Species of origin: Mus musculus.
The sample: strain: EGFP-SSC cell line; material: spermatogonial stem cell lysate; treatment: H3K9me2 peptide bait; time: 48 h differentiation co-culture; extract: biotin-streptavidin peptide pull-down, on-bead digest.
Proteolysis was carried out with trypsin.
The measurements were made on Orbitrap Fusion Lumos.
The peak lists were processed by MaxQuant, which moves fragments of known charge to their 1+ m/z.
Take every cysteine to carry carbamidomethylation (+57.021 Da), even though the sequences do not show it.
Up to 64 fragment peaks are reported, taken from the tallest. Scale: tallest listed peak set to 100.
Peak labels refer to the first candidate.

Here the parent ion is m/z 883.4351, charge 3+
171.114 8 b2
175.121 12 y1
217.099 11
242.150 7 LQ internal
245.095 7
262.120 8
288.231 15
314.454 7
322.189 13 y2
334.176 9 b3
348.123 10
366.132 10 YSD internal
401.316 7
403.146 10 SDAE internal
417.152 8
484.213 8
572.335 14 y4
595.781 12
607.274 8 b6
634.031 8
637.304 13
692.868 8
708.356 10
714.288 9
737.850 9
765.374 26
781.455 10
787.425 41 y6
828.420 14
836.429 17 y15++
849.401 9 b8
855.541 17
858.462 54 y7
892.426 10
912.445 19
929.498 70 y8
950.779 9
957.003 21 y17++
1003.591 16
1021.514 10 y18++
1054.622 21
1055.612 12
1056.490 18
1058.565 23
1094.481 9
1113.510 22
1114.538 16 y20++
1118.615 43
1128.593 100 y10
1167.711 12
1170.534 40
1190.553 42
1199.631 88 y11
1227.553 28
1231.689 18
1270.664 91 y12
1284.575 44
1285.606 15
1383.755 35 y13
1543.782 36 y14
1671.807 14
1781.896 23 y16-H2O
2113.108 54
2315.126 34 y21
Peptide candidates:
1) GLYSDAELQQCLAAAQAASQHIFR: secure
Elemental formula: C114H178N34O37S
Calculated monoisotopic mass: 2647.2813 Da
Precursor mass error: +0.8 ppm
Species: Mus musculus
Observed mass: 2647.283 Da
Residues the ladder does not order: G1-L2, D5-A6, A15-Q16, S19-Q20, H21-I22